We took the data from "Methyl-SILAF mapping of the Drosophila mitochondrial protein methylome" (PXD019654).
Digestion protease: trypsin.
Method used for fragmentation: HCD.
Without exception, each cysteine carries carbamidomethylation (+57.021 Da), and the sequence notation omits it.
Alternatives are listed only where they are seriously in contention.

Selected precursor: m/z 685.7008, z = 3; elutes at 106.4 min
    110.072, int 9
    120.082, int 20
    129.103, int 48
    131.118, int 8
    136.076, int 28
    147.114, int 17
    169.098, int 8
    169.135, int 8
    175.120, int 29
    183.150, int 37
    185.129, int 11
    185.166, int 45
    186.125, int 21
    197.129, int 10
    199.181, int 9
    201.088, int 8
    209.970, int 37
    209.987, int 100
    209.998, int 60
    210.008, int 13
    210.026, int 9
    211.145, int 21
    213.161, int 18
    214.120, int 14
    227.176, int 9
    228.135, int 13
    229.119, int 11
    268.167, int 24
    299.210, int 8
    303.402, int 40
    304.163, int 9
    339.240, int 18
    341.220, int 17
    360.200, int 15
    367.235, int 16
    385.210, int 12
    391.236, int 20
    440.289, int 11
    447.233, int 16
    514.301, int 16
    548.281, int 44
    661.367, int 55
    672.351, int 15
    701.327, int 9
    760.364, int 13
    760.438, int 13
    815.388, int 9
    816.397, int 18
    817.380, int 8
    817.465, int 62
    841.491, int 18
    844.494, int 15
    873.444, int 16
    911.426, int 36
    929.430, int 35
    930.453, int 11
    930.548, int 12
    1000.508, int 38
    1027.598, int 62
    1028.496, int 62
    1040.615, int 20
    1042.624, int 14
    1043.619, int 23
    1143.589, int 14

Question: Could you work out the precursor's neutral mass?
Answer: In daltons, 2054.081, from (m/z − 1.00728) × 3.

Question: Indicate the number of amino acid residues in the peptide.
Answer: 20 residues in total.

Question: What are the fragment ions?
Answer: 175.120 is y1, 229.119 is b2, 268.167 is int. PLG, 360.200 is y3, 367.235 is int. VPLG, 447.233 is y4, 514.301 is y10(2+), 548.281 is y5, 661.367 is y6, 760.438 is y7, 817.465 is y8, 911.426 is b9-H2O, 929.430 is b9, 930.548 is y9, 1000.508 is a10, 1027.598 is y10, 1028.496 is b10

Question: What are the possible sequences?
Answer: LDADREAASVPLGVLTSGQR (prob. 0.99)

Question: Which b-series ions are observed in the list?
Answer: b2, b9 and b10.